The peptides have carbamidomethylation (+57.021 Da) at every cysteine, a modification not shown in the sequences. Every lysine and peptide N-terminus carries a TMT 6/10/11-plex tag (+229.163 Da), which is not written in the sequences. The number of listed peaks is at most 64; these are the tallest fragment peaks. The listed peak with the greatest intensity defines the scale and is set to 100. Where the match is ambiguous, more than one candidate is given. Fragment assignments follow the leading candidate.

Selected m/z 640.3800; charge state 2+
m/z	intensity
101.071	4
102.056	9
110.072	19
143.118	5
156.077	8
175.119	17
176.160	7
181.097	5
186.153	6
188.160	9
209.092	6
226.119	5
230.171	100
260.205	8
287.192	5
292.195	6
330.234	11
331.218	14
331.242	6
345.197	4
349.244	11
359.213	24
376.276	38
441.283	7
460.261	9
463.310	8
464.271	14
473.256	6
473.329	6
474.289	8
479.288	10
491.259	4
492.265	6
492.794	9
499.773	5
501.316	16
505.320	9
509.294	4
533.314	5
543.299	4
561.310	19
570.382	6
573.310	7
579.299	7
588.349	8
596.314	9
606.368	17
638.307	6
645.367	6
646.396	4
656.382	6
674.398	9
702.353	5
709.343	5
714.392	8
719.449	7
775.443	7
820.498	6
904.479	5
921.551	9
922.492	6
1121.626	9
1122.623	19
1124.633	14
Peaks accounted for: 376.28 [y1+ +K], 505.32 [y2+ +E], 606.37 [y3+ +T], 719.45 [y4+ +L], 820.50 [y5+ +T], 921.55 [y6+ +T], 359.21 [b1+ +E], 460.26 [b2+ +T], 561.31 [b3+ +T], 674.40 [b4+ +L], 775.44 [b5+ +T], 904.48 [b6+ +E], 543.30 [b3-H2O+], 656.38 [b4-H2O+], 331.22 [a1+], 533.31 [a3+], 646.40 [a4+], 102.06 [Imm-E], 230.17 [tag ion]
Proposed peptide: ETTLTEK
Probability correct: 99%
Mods: only the fixed ones
Calculated monoisotopic mass: 1278.7437 Da
Intensity explained: 45%
Backbone bonds with an ion: 6 of 6
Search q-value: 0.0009
Measured neutral mass: 1278.745 Da

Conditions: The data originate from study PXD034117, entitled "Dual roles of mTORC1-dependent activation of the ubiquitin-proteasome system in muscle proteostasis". Sample source (organism): Mus musculus. Experimental condition: material: skeletal muscle. Digestion: trypsin. MS instrument: Q Exactive HF.